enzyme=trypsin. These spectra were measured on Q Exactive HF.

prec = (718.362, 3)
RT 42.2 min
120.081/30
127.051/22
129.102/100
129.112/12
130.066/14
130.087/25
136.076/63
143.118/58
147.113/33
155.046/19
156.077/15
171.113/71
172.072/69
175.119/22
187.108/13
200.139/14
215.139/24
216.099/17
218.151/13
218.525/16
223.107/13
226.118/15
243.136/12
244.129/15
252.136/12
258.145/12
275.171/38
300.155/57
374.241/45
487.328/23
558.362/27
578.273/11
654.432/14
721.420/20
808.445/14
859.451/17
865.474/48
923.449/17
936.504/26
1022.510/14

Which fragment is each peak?
129.102 [y1-H2O], 130.087 [y1-NH3], 136.076 [imm(Y)], 143.118 [internal IG-CO], 147.113 [y1], 155.046 [b2-NH3], 171.113 [internal IG], 172.072 [b2], 200.139 [y2-H2O], 216.099 [internal AGS], 218.151 [y2], 244.129 [internal DK], 258.145 [y3-NH3], 275.171 [y3], 374.241 [y4], 487.328 [y5], 558.362 [y6], 721.420 [y7], 808.445 [y8], 865.474 [y9], 936.504 [y10]

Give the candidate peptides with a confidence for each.
#1 GNIGTEDKTETAAGSYALVGAK [very strong]

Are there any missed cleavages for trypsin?
1 missed, following K8.